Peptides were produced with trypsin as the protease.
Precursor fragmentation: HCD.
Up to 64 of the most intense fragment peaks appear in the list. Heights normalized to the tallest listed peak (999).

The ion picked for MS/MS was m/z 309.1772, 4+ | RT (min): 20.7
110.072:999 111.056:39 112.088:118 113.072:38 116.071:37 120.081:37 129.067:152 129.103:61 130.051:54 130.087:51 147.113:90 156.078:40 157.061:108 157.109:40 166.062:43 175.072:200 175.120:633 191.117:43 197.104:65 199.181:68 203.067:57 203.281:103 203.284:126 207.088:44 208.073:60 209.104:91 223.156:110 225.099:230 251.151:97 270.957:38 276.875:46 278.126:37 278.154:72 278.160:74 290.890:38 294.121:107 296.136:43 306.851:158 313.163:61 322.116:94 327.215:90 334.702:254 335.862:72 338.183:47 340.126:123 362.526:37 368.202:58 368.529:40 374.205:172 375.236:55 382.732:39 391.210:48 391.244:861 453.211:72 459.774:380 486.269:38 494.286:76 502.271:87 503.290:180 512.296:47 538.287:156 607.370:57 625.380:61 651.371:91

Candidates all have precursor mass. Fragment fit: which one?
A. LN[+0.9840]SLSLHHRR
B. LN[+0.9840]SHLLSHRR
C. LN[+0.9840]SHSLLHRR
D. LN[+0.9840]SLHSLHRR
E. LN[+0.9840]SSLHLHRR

LN[+0.9840]SHLLSHRR, choice B.

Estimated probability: 0.99
Assigned peaks:
175.12 y1+
278.16 y4++
334.70 y5++
391.24 y6++
459.77 y7++
306.85 y7+++
503.29 y8++
335.86 y8+++
374.21 y9+++
453.21 b4+
157.11 y1-H2O+
538.29 y4-NH3+
651.37 y5-NH3+
382.73 y6-NH3++
494.29 y8-H2O++
175.07 N[+0.9840]S-CO internal
197.10 SH-CO internal
203.07 N[+0.9840]S internal
207.09 SH-H2O internal
223.16 HL-CO internal
225.10 SH internal
251.15 HL internal
322.12 N[+0.9840]SH-H2O internal
338.18 SHL internal
340.13 N[+0.9840]SH internal
110.07 immonium H
112.09 immonium R-NH3